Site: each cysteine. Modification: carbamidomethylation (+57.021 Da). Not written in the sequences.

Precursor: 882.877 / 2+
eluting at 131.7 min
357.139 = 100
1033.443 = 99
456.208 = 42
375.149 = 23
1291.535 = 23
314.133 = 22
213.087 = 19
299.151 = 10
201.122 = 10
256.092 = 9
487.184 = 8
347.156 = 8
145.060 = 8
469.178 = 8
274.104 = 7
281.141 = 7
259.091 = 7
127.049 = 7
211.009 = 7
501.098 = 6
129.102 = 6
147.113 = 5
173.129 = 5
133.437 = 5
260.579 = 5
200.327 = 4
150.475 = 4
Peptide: [Carbamyl]-TETVEEPMEEEEAAK, uncertain
Observed mass: 1763.739 Da
What each peak is:
- y1-18, 129.102
- b1, 145.060
- y1, 147.113
- y2-17, 201.122
- b2-18, 256.092
- internal EE, 259.091
- b2, 274.104
- a3, 347.156
- b3-18, 357.139
- b3, 375.149
- b4-18, 456.208
- internal EEPM, 487.184
- y9, 1033.443
- y11, 1291.535

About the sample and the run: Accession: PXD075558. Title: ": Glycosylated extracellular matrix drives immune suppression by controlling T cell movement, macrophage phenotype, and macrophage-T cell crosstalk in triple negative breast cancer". This one is from Homo sapiens. Enzyme: trypsin. Instrument = Q Exactive.